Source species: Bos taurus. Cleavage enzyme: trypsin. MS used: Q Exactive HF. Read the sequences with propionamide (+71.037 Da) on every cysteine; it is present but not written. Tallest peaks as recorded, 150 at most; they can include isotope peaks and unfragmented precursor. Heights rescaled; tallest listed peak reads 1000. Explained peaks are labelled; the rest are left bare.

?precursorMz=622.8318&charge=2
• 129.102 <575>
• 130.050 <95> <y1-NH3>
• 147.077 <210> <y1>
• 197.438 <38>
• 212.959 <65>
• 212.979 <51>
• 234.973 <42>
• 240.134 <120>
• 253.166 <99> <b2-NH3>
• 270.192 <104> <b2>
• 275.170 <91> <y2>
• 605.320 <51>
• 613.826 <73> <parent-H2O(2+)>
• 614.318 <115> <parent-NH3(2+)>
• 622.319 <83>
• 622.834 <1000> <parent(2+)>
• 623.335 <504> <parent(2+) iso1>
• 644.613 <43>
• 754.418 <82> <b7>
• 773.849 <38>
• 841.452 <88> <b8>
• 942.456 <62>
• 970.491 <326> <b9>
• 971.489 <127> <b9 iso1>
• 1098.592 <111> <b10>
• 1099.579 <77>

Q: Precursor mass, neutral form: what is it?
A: With 1.00728 as the proton mass, (m/z − 1.00728) × 2 = 1243.649 Da.

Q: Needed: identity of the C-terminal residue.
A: Q (glutamine).

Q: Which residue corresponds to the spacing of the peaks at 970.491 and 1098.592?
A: The gap amounts to 128.101; the matching residue is lysine (K) at residue mass 128.095.

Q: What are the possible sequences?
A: IRPQTSASEKQ
Probability: 99%

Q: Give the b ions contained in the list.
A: b2, b7, b8, b9 and b10.

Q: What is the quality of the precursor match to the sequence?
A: Calc. m/z 622.8333, error -2.4 ppm.

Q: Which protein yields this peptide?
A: Peroxiredoxin-like 2A (PRXL2A, Q3ZBK2), residues 208 to 218.

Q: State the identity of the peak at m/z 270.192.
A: m/z 270.192 is labelled b2, which refers to the first 2 residues (IR), charge 1+.